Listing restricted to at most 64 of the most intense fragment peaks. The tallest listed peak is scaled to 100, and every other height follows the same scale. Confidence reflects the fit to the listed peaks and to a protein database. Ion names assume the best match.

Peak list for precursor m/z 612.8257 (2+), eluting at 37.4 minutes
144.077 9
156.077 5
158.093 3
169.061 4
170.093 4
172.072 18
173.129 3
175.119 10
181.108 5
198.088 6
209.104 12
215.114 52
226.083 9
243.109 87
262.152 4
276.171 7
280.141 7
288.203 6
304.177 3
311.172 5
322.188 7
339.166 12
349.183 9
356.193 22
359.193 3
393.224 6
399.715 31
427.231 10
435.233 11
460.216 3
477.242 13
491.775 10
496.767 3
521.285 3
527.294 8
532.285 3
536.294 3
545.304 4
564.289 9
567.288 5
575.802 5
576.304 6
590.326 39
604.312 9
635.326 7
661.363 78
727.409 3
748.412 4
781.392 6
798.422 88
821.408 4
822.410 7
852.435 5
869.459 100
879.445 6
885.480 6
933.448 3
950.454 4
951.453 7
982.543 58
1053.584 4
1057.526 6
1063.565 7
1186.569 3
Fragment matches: 869.459 (y8) | 798.422 (y7) | 243.109 (b2) | 661.363 (y6) | 982.543 (y9) | 215.114 (a2) | 590.326 (y5) | 399.715 (y7(2+)) | 356.193 (b3) | 172.072 (b1) | 477.242 (y4) | 339.166 (b3-NH3) | 209.104 (internal-AH) | 435.233 (y8(2+)) | 175.119 (y1) | 427.231 (b4) | 491.775 (y9(2+)) | 226.083 (b2-NH3) | 144.077 (a1) | 604.312 (precursor-NH3(2+)) | 564.289 (b5) | 349.183 (y3) | 527.294 (y10(2+)) | 322.188 (internal-LAH) | 635.326 (b6) | 280.141 (internal-AHA) | 393.224 (internal-ALAH) | 781.392 (y7-NH3) | 181.108 (internal-AH-CO) | 852.435 (y8-NH3) | 1053.584 (y10) | 262.152 (y2) | 748.412 (b7) | 158.093 (y1-NH3) | 460.216 (y4-NH3) | 536.294 (a5)
First choice: (cam)-NALAHALQSSR, probability 85%
Modifications: carbamidomethylation on the N-terminus
Calculated monoisotopic mass: 1223.6371 Da
Error: -0.2 ppm
Share of listed intensity explained: 85%
Bond coverage: 10 of 10
Observed mass: 1223.637 Da

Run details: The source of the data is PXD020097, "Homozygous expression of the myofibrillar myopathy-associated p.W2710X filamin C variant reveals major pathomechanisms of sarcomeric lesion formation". Sampled organism(s): Mus musculus. Experimental condition: material: soleus muscle fiber sarcoplasm, laser-microdissected; extract: tryptic digest. The protease here was trypsin. The data come from Q Exactive.